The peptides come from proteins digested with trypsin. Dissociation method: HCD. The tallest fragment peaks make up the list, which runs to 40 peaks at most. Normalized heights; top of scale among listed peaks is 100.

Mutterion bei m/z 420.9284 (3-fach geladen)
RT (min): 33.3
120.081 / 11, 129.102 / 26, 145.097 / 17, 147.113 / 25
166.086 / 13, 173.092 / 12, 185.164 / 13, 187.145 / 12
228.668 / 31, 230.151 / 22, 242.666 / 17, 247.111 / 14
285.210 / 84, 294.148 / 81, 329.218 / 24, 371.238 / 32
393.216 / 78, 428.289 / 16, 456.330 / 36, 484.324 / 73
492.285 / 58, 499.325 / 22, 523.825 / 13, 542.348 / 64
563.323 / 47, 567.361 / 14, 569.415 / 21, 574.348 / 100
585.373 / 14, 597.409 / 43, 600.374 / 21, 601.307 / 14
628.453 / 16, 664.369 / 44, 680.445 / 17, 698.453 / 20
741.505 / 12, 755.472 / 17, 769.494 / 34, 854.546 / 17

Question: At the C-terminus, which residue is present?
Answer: Lysine [K].

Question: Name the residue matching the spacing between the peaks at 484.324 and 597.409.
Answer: The two peaks differ by 113.085; this matches leucine or isoleucine (L/I), residue mass 113.084.

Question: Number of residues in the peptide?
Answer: Residues: 11.

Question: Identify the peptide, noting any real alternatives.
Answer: ITRLITAVVM[+15.9949]K
Match probability: 0.99
Competing matches: none close

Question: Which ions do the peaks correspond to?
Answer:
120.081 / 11 n/a, 129.102 / 26 y1-H2O, 145.097 / 17 TA-CO internal, 147.113 / 25 y1
166.086 / 13 n/a, 173.092 / 12 TA internal, 185.164 / 13 n/a, 187.145 / 12 a2
228.668 / 31 n/a, 230.151 / 22 y2-CH4SO, 242.666 / 17 b4++, 247.111 / 14 VM[+15.9949] internal
285.210 / 84 n/a, 294.148 / 81 y2, 329.218 / 24 y3-CH4SO, 371.238 / 32 b3
393.216 / 78 y3, 428.289 / 16 y4-CH4SO, 456.330 / 36 a4, 484.324 / 73 b4
492.285 / 58 y4, 499.325 / 22 y5-CH4SO, 523.825 / 13 y9++, 542.348 / 64 y10-CH4SO++
563.323 / 47 y5, 567.361 / 14 n/a, 569.415 / 21 a5, 574.348 / 100 y10++
585.373 / 14 n/a, 597.409 / 43 b5, 600.374 / 21 y6-CH4SO, 601.307 / 14 n/a
628.453 / 16 n/a, 664.369 / 44 y6, 680.445 / 17 b6-H2O, 698.453 / 20 b6
741.505 / 12 n/a, 755.472 / 17 n/a, 769.494 / 34 b7, 854.546 / 17 n/a

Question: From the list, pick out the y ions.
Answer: y1, y2, y3, y4, y5, y6, y9 and y10.

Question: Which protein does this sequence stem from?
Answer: Protein transport protein Sec31A (SEC31A, O94979), residues 625 to 635.

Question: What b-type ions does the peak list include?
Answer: b3, b4, b5, b6 and b7.

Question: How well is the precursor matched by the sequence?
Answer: The computed m/z is 420.9285; the error is therefore -0.1 ppm.